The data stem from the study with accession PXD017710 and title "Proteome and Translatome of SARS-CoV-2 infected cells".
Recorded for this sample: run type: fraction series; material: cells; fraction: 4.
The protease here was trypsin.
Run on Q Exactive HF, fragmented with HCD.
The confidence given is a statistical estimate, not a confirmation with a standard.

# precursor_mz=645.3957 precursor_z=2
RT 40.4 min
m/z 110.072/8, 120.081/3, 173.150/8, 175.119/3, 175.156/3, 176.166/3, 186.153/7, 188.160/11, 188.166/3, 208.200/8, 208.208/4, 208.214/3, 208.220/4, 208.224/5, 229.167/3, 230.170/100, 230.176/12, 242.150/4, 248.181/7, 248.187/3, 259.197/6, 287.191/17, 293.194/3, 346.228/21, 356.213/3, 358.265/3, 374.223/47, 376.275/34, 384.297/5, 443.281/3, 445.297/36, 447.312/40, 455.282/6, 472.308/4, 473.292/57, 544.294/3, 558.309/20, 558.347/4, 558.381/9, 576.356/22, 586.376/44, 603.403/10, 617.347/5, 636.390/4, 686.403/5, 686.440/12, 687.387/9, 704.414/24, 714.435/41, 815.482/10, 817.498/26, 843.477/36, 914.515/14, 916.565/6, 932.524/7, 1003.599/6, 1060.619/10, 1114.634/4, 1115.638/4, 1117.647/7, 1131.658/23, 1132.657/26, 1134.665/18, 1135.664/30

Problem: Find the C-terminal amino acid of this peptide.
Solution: K = lysine.

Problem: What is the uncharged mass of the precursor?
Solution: The calculation (m/z − 1.00728) × 2 returns 1288.777 Da.

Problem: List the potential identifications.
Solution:
* (+229.16)-GSVLQEAK(+229.16) [almost certain]

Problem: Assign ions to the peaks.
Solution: {"intact tag": 230.170, "b3": 473.292, "b2": 374.223, "b4": 586.376, "b5": 714.435, "y2": 447.312, "a3": 445.297, "b6": 843.477, "y1": 376.275, "y5": 817.498, "y4": 704.414, "y3": 576.356, "a2": 346.228, "b1": 287.191, "b7": 914.515, "a5": 686.440, "a6": 815.482, "a4": 558.381, "y4-NH3": 687.387, "a1": 259.197, "y6": 916.565, "y7": 1003.599, "b3-H2O": 455.282, "y4-H2O": 686.403, "LQ internal": 242.150, "parent-H2O++": 636.390, "y3-H2O": 558.347, "y1-H2O": 358.265, "b2-H2O": 356.213}